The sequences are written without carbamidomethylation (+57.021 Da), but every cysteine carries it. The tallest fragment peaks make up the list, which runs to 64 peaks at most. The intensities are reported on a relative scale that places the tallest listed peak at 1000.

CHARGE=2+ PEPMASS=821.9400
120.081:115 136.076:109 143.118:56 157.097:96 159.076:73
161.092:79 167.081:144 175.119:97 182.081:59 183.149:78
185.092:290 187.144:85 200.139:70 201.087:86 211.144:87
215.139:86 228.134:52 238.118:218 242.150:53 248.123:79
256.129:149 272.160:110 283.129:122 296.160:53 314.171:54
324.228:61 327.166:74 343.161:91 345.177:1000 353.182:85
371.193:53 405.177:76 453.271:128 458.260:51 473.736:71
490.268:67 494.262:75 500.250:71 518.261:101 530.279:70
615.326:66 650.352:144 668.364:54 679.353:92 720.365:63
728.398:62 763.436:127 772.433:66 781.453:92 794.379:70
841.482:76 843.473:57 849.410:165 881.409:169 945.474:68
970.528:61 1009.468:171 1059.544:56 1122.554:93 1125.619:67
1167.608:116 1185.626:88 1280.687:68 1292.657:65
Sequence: EALGFPLLEGGTLPSAA
How sure: 0.99
Also possible: nothing close
PTMs: none; Bond coverage: 11 of 16; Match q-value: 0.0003; Neutral mass: 1641.865 Da; Stretches of unproven order: E1-A2, P6-L7, G10-T12
Fragment assignments: {"120.08": "imm F", "161.09": "y2+", "201.09": "b2+", "238.12": "PSA-H2O internal", "242.15": "ALG internal", "248.12": "y3+", "256.13": "PSA internal", "272.16": "GTL internal", "296.16": "b3-H2O+", "314.17": "b3+", "324.23": "PLL internal", "327.17": "y4-H2O+", "345.18": "y4+", "353.18": "b4-H2O+", "371.19": "b4+", "453.27": "PLLE internal", "458.26": "y5+", "490.27": "a5+", "500.25": "b5-H2O+", "518.26": "b5+", "728.40": "b7+", "841.48": "b8+", "970.53": "b9+", "1125.62": "y12+", "1167.61": "b12-H2O+", "1185.63": "b12+", "1280.69": "b13-H2O+"}

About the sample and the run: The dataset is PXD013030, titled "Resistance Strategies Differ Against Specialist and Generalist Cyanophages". Conditions of this sample: organism: Synechococcus; treatment: cyanophage infection. Cleaved with trypsin. The instrument in this experiment was Q Exactive; ions were fragmented by HCD.